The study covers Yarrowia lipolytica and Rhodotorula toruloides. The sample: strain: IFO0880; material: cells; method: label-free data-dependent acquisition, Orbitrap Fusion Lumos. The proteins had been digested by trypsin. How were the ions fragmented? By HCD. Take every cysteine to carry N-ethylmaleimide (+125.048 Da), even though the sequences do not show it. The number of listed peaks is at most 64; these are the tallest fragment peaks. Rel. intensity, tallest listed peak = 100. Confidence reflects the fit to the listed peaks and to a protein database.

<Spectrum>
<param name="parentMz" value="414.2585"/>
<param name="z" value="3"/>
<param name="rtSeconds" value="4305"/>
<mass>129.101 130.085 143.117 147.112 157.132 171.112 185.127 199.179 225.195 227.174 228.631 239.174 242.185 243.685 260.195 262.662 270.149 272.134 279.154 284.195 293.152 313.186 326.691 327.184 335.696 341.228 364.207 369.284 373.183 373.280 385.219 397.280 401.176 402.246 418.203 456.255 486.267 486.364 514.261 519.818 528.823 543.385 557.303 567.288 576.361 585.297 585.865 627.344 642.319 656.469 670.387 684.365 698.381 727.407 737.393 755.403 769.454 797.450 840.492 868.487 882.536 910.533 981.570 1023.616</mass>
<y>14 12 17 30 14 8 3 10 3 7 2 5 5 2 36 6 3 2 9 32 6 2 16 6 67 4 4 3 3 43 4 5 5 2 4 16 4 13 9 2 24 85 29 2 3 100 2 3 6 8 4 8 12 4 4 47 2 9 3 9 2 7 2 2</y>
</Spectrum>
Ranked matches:
#1 ALRDELGILLK, probability 99%
Modified residues: none | Error: -1.1 ppm | Intensity explained: 78% | Bond coverage: 9 of 10 | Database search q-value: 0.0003
Matched peaks:
y1+ 147.112
y2+ 260.195
y3+ 373.280
y4+ 486.364
y4++ 243.685
y5+ 543.385
y6+ 656.469
y9++ 528.823
b2+ 185.127
b3+ 341.228
b4+ 456.255
b4++ 228.631
b5+ 585.297
b5++ 293.152
b6+ 698.381
b7+ 755.403
b8+ 868.487
b9+ 981.570
y1-H2O+ 129.101
y1-NH3+ 130.085
y2-H2O+ 242.185
y9-H2O++ 519.818
y10-H2O++ 576.361
b5-H2O+ 567.288
b7-H2O+ 737.393
a2+ 157.132
a5+ 557.303
a6+ 670.387
a7+ 727.407
a8+ 840.492
internal-LG-CO 143.117
internal-LG 171.112
internal-IL-CO 199.179
internal-IL 227.174
internal-RD 272.134
internal-LGI 284.195
internal-LRD 385.219
internal-LGIL 397.280
internal-RDE 401.176
internal-LRDE 514.261